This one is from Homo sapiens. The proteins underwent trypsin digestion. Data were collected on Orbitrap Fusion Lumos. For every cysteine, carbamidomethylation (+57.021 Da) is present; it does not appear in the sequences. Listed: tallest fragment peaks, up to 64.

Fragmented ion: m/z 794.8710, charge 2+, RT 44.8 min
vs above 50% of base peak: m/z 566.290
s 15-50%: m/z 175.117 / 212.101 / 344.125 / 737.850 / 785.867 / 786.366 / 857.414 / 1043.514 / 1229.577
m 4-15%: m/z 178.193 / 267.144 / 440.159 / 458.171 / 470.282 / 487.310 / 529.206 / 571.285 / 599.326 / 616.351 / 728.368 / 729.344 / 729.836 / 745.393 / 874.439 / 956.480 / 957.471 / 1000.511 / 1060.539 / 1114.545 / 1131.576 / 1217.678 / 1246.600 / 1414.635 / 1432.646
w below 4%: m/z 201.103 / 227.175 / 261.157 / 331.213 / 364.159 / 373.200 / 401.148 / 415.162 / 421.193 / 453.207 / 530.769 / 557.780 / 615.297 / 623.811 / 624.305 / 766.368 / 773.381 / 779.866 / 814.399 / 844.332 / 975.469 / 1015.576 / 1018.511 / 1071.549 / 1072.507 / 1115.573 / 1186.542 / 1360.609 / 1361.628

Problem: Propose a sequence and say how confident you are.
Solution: GGPMDASVEEEGVRR - 0.99

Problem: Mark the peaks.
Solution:
175.117  y1
212.101  b3
344.125  int(PMD)
401.148  int(GPMD)
415.162  int(PMDA)
440.159  b5-H2O
458.171  b5
470.282  y4-NH3
487.310  y4
529.206  b6
530.769  y9++
557.780  y10-NH3++
566.290  y10++
599.326  y5-NH3
615.297  y11-NH3++
616.351  y5
623.811  y11++
728.368  y6-NH3
729.344  y13-NH3++
737.850  y13++
745.393  y6
766.368  y14++
785.867  precursor-H2O++
786.366  precursor-NH3++
857.414  y7-NH3
874.439  y7
956.480  y8-NH3
1043.514  y9-NH3
1060.539  y9
1114.545  y10-NH3
1131.576  y10
1229.577  y11-NH3
1246.600  y11
1360.609  y12-NH3
1414.635  b14